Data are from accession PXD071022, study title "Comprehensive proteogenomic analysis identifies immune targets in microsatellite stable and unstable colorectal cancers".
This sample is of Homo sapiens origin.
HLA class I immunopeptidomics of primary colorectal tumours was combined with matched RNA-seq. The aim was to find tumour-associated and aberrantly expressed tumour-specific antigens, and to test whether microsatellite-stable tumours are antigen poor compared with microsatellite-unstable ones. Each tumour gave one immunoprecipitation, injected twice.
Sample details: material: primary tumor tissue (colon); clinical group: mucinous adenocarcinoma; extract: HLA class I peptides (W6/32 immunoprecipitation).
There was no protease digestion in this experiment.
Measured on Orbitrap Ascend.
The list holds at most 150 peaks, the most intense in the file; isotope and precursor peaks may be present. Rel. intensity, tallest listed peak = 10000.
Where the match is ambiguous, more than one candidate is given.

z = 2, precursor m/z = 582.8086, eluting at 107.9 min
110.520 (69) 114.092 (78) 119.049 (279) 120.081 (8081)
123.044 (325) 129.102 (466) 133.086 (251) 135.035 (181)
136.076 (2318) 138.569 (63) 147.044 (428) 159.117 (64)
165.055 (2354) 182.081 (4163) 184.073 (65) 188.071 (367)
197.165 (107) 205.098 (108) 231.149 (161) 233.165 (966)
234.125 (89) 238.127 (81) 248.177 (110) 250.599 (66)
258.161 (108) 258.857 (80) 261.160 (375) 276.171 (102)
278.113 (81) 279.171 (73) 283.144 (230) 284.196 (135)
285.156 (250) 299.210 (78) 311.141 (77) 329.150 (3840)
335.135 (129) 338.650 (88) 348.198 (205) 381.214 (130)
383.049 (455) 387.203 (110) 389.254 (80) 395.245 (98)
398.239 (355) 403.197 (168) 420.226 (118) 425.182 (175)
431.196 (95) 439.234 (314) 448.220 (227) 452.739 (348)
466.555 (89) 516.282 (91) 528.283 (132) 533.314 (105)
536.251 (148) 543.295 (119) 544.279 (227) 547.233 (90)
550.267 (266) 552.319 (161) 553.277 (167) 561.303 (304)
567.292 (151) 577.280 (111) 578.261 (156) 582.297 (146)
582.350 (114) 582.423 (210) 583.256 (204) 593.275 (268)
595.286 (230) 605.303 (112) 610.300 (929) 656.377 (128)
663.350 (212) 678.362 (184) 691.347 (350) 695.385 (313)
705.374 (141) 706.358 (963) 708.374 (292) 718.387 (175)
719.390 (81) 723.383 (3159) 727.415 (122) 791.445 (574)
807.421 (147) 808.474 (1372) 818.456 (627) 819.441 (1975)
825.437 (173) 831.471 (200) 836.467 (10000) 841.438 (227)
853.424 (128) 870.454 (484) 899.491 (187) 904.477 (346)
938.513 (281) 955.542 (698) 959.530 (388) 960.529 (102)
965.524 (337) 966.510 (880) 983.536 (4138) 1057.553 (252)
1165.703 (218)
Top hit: KFYNGLLFY [99%]
Modified residues: none | Formula: C60H81N11O13 | Calculated monoisotopic mass: 1163.6015 Da | Error: +1.0 ppm | Intensity explained: 75% | Backbone bonds with an ion: 7 of 8 | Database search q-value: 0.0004 | Taxon: Homo sapiens | Neutral mass: 1163.603 Da | Order taken from the database: K1-F2
Explained peaks: 836.467 (b7), 120.081 (imm. F), 182.081 (y1), 983.536 (b8), 329.150 (y2), 723.383 (b6), 136.076 (imm. Y), 819.441 (b7-17), 808.474 (a7), 233.165 (int. LF-28), 706.358 (b6-17), 610.300 (b5), 966.510 (b8-17), 955.542 (a8), 818.456 (b7-18), 261.160 (int. LF), 398.239 (int. NGLL), 965.524 (b8-18), 439.234 (b3), 695.385 (a6), 593.275 (b5-17), 285.156 (int. NGL), 448.220 (int. YNGL), 425.182 (int. FYN), 553.277 (b4), 536.251 (b4-17), 705.374 (b6-18), 284.196 (int. GLL), 335.135 (int. YNG), 248.177 (a2), 258.161 (b2-18), 276.171 (b2), 278.113 (int. YN), 311.141 (y2-18)